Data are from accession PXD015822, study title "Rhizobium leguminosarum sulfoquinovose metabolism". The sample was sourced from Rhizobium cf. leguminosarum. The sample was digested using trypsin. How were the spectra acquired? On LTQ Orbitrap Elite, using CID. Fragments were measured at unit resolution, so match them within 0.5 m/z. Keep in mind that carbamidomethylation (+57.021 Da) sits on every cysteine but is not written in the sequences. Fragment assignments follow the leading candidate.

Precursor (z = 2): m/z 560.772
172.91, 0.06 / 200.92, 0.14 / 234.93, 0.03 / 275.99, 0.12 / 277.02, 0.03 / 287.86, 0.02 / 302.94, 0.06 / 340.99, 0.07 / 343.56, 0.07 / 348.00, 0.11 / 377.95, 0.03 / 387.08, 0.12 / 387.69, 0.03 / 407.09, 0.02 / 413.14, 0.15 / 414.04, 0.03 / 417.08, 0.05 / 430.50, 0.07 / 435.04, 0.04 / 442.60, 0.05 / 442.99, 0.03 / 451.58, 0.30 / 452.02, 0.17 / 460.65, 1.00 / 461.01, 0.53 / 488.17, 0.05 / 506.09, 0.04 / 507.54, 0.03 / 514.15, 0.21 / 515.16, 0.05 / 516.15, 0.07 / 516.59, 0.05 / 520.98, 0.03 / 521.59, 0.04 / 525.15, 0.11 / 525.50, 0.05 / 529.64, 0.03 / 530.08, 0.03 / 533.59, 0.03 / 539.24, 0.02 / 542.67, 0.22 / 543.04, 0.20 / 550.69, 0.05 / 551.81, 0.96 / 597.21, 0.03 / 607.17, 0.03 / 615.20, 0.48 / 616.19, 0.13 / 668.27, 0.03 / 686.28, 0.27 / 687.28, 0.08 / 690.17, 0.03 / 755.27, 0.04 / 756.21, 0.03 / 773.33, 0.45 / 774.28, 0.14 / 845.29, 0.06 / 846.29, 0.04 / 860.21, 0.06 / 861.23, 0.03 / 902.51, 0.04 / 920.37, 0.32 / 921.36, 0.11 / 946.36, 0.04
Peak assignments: y2 (275.99); y3 (413.14); y4 (514.15); y5 (615.20); y6 (686.28); y6++ (343.56); y7 (773.33); y7++ (387.08); y8 (920.37); y8++ (460.65); y9++ (525.15); b2 (200.92); b3 (348.00); b4 (435.04); b5 (506.09); b6 (607.17); b8 (845.29); b9 (946.36); y5-H2O (597.21); y6-H2O (668.27); y7-H2O (755.27); y8-H2O++ (451.58); b4-H2O (417.08); b5-H2O (488.17); b7-H2O (690.17); a2 (172.91); a4 (407.09); prec-H2O++ (551.81); y3 iso1 (414.04); y4 iso1 (515.16); y5 iso1 (616.19); y6 iso1 (687.28); y7 iso1 (774.28); b8 iso1 (846.29); y8 iso1 (921.36)
Best match: AEFSATTHTR
Posterior probability: 0.99
Runners-up: none in contention
Mods: none | Calculated mass: 1119.5309 Da | Intensity explained: 73% | Cleavages seen: 9 of 9 | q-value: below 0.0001 | Measured neutral mass: 1119.529 Da